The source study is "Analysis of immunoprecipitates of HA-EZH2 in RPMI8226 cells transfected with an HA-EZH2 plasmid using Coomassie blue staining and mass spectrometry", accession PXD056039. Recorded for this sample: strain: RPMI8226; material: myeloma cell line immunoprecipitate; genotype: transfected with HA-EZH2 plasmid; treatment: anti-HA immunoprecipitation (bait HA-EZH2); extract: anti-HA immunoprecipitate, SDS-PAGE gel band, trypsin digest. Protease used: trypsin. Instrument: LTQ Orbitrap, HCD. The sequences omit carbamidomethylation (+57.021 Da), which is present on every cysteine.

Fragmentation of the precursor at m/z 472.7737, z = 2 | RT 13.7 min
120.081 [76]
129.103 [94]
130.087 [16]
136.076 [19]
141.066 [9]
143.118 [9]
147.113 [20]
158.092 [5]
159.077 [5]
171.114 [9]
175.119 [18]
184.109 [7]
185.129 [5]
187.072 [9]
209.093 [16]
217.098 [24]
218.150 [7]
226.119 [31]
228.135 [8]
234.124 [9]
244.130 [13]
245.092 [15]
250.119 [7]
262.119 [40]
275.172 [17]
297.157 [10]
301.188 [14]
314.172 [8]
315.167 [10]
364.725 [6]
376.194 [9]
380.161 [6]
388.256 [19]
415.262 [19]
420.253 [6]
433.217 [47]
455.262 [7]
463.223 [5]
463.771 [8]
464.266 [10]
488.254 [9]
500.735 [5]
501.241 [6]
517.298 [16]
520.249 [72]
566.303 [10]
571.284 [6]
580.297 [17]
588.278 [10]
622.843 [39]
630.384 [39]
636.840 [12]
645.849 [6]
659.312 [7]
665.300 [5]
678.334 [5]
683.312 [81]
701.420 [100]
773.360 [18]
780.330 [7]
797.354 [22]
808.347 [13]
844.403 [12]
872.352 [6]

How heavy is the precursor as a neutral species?
Neutral mass = 2 × (m/z − 1.00728) = 943.533 Da.

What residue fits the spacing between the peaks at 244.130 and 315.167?
The gap amounts to 71.037; the matching residue is alanine (A) at residue mass 71.037.

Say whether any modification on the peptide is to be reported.
No, none to report.

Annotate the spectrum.
147.113: y1 +K, 218.150: y2 +A, 275.172: y3 +G, 388.256: y4 +L, 517.298: y5 +E, 630.384: y6 +L, 701.420: y7 +A, 415.262: y8^2 +K, 244.130: b2 +DK, 315.167: b3 +A, 129.103: y1-H2O, 130.087: y1-NH3, 226.119: b2-H2O, 297.157: b3-H2O, 463.771: prec-H2O^2, 464.266: prec-NH3^2, 314.172: ALE internal

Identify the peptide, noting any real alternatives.
DKALELGAK - very strong
Likely also present: FNYSGSGGR [z=2] - 175.119: y1, 262.119: b2, 376.194: y4, 433.217: y5, 520.249: y6, 683.312: y7, 797.354: y8